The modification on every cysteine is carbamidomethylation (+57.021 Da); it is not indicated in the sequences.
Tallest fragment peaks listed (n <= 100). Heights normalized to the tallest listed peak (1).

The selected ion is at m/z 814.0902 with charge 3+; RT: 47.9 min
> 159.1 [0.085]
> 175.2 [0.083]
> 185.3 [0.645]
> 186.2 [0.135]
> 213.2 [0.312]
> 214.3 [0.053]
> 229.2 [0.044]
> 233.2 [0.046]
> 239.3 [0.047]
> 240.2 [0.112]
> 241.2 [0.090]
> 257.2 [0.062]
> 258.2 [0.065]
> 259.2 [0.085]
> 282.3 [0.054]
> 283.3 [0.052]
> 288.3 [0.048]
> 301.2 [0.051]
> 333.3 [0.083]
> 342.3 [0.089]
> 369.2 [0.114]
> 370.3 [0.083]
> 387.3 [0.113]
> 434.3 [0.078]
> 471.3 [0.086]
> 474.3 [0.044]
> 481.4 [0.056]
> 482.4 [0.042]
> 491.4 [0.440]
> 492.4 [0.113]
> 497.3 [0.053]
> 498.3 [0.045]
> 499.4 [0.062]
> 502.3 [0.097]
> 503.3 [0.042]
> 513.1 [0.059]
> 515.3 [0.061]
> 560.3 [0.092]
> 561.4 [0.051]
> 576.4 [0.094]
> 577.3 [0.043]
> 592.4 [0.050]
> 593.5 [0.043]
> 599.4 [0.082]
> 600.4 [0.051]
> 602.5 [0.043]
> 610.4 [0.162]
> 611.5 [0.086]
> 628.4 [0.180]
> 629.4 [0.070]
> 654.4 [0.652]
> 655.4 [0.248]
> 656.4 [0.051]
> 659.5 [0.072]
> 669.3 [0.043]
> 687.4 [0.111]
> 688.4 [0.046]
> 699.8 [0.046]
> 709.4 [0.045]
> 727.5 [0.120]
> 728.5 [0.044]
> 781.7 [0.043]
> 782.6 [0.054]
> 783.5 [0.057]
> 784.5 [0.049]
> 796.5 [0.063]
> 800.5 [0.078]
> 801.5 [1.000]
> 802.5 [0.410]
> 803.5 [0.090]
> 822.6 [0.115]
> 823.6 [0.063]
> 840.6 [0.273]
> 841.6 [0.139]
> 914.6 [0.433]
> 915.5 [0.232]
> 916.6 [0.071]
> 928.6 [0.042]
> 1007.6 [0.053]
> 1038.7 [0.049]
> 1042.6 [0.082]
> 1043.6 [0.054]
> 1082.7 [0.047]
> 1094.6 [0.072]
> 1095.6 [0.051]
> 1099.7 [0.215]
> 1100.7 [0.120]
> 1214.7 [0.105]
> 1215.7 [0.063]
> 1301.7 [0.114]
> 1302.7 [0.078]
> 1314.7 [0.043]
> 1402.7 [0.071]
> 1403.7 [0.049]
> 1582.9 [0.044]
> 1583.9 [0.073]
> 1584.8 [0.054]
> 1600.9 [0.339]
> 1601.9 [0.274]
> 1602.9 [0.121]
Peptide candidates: {"LVEEQKLPTTSDGQLFYGTGTR": "99%"}
Mods: none; Elemental formula: C107H170N28O37; Calculated monoisotopic mass: 2439.2282 Da; Error: +8.4 ppm; Share of listed intensity explained: 66%; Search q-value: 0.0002; Organism: Trypanosoma brucei; Observed mass: 2439.249 Da; Residues the ladder does not order: L1-V2, P8-T9, G20-T21
Interpreted peaks:
y7	801.5
y6	654.4
a2	185.3
y5	491.4
y8	914.6
y7 iso1	802.5
y15	1600.9
b2	213.2
y15 iso1	1601.9
b7	840.6
y6 iso1	655.4
y8 iso1	915.5
y10	1099.7
b7 iso1	841.6
y10 iso1	1100.7
b6	727.5
b7-H2O	822.6
y12	1301.7
y5 iso1	492.4
y11	1214.7
b3	342.3
b4	471.3
y2-NH3	259.2
y3	333.3
y1	175.2
y9	1042.6
b5	599.4
y4	434.3
y12 iso1	1302.7
y15-NH3	1583.9
y13	1402.7
y2-H2O	258.2
y11 iso1	1215.7
y7-H2O	783.5
y9 iso1	1043.6
y15-NH3 iso1	1584.8
b9	1038.7
y13 iso1	1403.7
y10-NH3	1082.7
b6-H2O	709.4
y15-H2O	1582.9
b6 iso1	728.5
y5-NH3	474.3

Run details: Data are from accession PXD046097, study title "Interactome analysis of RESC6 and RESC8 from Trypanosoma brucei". The analysed material came from Trypanosoma brucei. Conditions of this sample: strain: procyclic form 29-13; material: mitochondrial extract; extract: streptavidin pulldown of biotinylated proteins; genotype: RESC8-TurboID, RESC14 RNAi. The digest was prepared with trypsin. The mass spectrometer used was Orbitrap Fusion Lumos, with HCD as the fragmentation method. MS2 resolution: low (0.5 m/z tolerance).